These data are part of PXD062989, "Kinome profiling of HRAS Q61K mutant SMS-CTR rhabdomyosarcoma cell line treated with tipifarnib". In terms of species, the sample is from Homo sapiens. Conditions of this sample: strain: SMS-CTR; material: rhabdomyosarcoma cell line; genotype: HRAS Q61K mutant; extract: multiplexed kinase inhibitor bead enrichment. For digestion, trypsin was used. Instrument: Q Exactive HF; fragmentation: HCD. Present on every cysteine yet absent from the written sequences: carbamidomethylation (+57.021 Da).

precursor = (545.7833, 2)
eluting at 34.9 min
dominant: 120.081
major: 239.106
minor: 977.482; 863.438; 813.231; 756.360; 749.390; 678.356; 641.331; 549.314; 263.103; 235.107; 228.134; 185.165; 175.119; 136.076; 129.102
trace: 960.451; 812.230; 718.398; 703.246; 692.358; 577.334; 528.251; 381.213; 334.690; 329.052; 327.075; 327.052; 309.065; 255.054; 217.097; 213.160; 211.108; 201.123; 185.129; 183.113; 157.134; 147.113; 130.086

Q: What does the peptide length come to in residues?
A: A total of 9 residues.

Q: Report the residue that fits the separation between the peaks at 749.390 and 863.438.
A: The residue matching the gap of 114.048 is asparagine (N), residue mass 114.043.

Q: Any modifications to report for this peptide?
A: No, there is none to report.

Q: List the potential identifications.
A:
1. INNAENLFR, probability 0.99

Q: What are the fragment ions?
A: 120.08 -> imm. F, 175.12 -> y1, 211.11 -> b2-NH3, 228.13 -> b2, 549.31 -> y4, 678.36 -> y5, 749.39 -> y6, 863.44 -> y7, 960.45 -> y8-NH3, 977.48 -> y8

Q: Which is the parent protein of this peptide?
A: DNA-dependent protein kinase catalytic subunit (PRKDC, P78527), residues 190 to 198.

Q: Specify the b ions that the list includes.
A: b2.

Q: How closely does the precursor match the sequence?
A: The error is -4.3 ppm, given a calculated m/z of 545.7856.